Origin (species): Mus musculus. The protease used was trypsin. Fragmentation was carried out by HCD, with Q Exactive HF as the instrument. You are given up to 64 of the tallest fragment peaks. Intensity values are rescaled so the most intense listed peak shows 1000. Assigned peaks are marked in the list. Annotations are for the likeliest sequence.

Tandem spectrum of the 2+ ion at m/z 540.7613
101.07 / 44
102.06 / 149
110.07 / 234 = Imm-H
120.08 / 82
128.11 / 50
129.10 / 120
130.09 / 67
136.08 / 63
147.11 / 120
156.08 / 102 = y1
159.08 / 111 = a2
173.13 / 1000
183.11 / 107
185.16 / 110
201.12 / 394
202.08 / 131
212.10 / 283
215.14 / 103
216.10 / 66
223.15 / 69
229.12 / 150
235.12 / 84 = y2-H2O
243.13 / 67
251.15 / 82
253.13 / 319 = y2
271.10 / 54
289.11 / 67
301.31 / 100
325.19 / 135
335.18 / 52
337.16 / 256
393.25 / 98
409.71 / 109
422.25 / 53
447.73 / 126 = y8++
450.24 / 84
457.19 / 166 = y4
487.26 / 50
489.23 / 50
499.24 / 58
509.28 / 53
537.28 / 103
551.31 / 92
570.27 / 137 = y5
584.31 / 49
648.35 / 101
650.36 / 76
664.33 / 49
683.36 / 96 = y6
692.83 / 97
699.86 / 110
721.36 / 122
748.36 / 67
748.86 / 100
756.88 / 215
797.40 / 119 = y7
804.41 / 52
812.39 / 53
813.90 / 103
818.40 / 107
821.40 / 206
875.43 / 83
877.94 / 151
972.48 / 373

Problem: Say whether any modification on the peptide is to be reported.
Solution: No, none to report.

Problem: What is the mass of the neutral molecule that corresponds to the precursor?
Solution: 1079.508 Da, calculated as (m/z − 1.00728) × 2.

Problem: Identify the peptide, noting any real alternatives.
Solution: DAPNLICTPH - 99%

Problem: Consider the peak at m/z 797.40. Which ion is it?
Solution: m/z 797.40 is assigned as y7, that is, the last 7 residues (NLICTPH), charge 1+.

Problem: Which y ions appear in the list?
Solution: y1, y2, y4, y5, y6, y7 and y8.